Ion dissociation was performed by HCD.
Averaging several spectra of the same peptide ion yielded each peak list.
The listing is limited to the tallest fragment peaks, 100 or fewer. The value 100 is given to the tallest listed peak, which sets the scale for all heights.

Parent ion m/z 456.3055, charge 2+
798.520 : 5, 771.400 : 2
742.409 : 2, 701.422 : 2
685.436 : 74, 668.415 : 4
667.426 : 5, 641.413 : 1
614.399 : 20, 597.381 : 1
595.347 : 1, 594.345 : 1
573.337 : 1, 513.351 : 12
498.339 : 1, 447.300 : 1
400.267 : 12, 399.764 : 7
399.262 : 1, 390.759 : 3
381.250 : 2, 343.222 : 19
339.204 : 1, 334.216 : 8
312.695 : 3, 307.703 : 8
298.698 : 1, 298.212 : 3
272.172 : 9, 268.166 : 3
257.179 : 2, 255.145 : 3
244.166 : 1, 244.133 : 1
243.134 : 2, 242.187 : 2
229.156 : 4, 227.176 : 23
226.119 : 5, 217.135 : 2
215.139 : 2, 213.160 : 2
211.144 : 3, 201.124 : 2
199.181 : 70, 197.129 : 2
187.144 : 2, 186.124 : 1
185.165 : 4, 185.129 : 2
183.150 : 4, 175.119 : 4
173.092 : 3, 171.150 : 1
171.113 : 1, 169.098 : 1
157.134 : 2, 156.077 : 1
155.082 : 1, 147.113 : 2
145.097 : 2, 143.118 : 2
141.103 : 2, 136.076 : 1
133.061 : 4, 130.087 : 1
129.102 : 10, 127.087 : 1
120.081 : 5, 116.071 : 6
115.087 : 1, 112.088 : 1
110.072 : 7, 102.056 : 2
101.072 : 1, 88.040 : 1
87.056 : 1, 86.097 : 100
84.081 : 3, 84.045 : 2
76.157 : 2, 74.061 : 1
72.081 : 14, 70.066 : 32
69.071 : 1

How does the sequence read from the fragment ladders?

A neutral mass of 910.596 Da follows from the precursor at m/z 456.3055 with charge 2+.

y series read C-terminus first; origin at water plus a proton (19.018):
y1 175.119: +156.101 = R
y2 272.172: +97.053 = P
y3 400.267: +128.095 = K
y4 513.351: +113.084 = L/I
y5 614.399: +101.048 = T
y6 685.436: +71.037 = A
y7 798.520: +113.084 = L/I
From the last y ion to the intact peptide (MH+): 113.08 = L/I

b series read N-terminus first; origin at a proton (1.007):
b2 227.176: +226.169 = maybe L/I + L/I
b3 298.212: +71.036 = A
b4 399.262: +101.050 = T

Answer: the peptide is LIATLKPR, with calculated mass 910.596 Da. Caveat: nothing in these steps tells L from I.

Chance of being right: 99%
Fragment ions:
y(1) 175.119
y(2) 272.172
y(3) 400.267
y(4) 513.351
y(4)^2+ 257.179
y(5) 614.399
y(5)^2+ 307.703
y(6) 685.436
y(6)^2+ 343.222
y(7) 798.520
y(7)^2+ 399.764
b(2) 227.176
b(3) 298.212
b(4) 399.262
y(2)-NH3 255.145
y(5)-H2O^2+ 298.698
y(6)-H2O 667.426
y(6)-NH3 668.415
y(6)-H2O^2+ 334.216
y(7)-H2O^2+ 390.759
b(4)-H2O 381.250
a(2) 199.181
p-H2O^2+ 447.300
int. AT-CO 145.097
int. AT-H2O 155.082
int. IA-CO 157.134
int. AT 173.092
int. IA 185.129
int. TL-CO 187.144
int. TL-H2O 197.129
int. TL 215.139
int. LK 242.187
imm. P 70.066
imm. T 74.061
imm. K-NH3 84.081
imm. L/I 86.097
imm. R-NH3 112.088